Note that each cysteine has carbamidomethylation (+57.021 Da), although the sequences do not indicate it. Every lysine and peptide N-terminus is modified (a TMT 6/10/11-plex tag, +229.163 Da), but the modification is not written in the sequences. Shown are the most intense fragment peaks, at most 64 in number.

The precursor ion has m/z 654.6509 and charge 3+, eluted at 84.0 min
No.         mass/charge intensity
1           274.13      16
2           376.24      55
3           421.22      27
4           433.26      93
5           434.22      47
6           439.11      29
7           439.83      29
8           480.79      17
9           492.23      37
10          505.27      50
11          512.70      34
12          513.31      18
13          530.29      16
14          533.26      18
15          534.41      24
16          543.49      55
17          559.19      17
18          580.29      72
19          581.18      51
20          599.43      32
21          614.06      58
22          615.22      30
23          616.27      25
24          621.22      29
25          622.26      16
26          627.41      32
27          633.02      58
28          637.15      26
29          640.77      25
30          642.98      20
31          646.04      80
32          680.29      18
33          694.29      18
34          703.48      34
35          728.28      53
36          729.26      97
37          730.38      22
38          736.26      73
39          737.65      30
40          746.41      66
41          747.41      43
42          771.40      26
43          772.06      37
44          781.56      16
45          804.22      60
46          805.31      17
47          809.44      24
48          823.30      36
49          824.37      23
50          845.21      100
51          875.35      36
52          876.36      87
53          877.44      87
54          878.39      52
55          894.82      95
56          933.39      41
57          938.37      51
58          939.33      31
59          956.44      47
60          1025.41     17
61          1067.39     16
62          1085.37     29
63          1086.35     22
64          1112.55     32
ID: ALANFMFDSDEAM[+15.9949]VR
Confidence: 0.99
Modified residues: oxidation on M13; Chemical formula: C82[13C]4H133N20[15N]O27S2; Monoisotopic mass: 1960.9226 Da; Mass error: +4.2 ppm; Explained intensity: 39%; Cleavages seen: 11 of 14; Protein match: Chaperone protein ClpB (clpB, P63285); Location: 617-631; Species: Escherichia coli; Neutral mass: 1960.931 Da; Residues whose order the peaks leave open: A1-N4
Ions assigned: y2 = 274.13, y3 = 421.22, y4 = 492.23, b7^2 = 512.70, y9-H2O^2 = 534.41, y9^2 = 543.49, b4 = 599.43, b9^2 = 614.06, y5 = 621.22, y6 = 736.26, b5 = 746.41, b12^2 = 771.40, y7 = 823.30, y7 iso1 = 824.37, b13^2 = 845.21, b6 = 877.44, b6 iso1 = 878.39, b14^2 = 894.82, y8 = 938.37, y8 iso1 = 939.33, y9 = 1085.37, y9 iso1 = 1086.35

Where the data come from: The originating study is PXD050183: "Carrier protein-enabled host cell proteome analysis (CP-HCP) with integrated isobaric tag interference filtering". The sample material stems from Escherichia coli. Sample conditions: strain: DH5-alpha; material: cell lysate digest; medium: LB broth. Digestion protease: trypsin. Acquired on Orbitrap Fusion with CID. MS2 resolution: low (0.5 m/z tolerance).